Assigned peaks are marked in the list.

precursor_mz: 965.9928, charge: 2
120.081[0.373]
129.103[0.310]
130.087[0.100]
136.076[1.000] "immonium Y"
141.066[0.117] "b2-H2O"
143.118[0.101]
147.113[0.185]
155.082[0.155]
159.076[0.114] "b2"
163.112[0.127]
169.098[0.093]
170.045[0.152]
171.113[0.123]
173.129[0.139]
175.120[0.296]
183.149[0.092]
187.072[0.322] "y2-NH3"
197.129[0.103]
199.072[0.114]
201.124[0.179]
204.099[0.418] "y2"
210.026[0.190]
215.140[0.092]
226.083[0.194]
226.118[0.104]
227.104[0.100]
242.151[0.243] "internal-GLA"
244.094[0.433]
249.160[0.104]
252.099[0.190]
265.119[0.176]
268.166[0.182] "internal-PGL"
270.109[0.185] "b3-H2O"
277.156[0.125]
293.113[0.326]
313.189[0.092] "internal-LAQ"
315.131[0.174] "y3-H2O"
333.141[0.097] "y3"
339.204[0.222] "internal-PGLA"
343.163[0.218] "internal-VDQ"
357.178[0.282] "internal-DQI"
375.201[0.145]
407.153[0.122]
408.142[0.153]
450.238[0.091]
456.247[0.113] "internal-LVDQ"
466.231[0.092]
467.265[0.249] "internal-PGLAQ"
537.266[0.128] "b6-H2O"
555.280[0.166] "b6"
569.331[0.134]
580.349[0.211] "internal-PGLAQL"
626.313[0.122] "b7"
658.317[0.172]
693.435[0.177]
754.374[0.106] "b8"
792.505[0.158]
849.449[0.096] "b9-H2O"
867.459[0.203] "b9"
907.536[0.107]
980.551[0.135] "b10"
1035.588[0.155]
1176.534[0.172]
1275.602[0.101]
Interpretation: ASEPGLAQLLVDQIYENA
Confidence: 90%
Modified residues: none; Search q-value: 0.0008; Species: Homo sapiens; Measured neutral mass: 1929.971 Da; Residues the ladder does not order: A1-S2, E3-L6, V11-Y15, N17-A18

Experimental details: The sample comes from Homo sapiens. Sample details: strain: Panc-1; material: pancreatic ductal adenocarcinoma cells; treatment: pull-down with bait Flag-PAI-1; extract: anti-Flag immunoprecipitate. Peptides were produced with trypsin as the protease. Mass spectrometer Q Exactive Plus, fragmentation HCD.